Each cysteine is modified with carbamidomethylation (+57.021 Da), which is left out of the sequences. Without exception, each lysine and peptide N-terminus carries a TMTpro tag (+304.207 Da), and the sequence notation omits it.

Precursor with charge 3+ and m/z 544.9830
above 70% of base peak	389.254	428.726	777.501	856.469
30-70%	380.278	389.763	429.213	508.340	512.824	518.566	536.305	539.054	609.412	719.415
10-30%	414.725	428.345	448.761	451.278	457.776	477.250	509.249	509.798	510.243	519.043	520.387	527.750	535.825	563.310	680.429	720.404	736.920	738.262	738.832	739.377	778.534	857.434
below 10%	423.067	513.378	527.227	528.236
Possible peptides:
1) EWVHPATGK: 0.99
PTMs: only the fixed ones | Theoretical neutral mass: 1631.9281 Da | Intensity explained: 49% | Protein match: Peptidyl-prolyl cis-trans isomerase (KY5_4089, A0A291QC88) | Precursor neutral mass: 1631.927 Da
Peak assignments: y_5 2+ 389.254, b_4 2+ 428.726, y_6-H2O 2+ 448.761, y_6 2+ 457.776, b_5 2+ 477.250, y_2 508.340, b_7 2+ 563.310, y_3 609.412, y_4 680.429, b_3 719.415, y_5 777.501, b_4 856.469

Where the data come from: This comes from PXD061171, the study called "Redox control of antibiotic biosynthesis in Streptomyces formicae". The biological material was derived from Streptomyces formicae. The sample: material: whole-cell biomass; medium: SFM agar; time: 5 days growth. Proteins were proteolysed with trypsin. The spectra come from Orbitrap Eclipse, and fragmentation was by CID.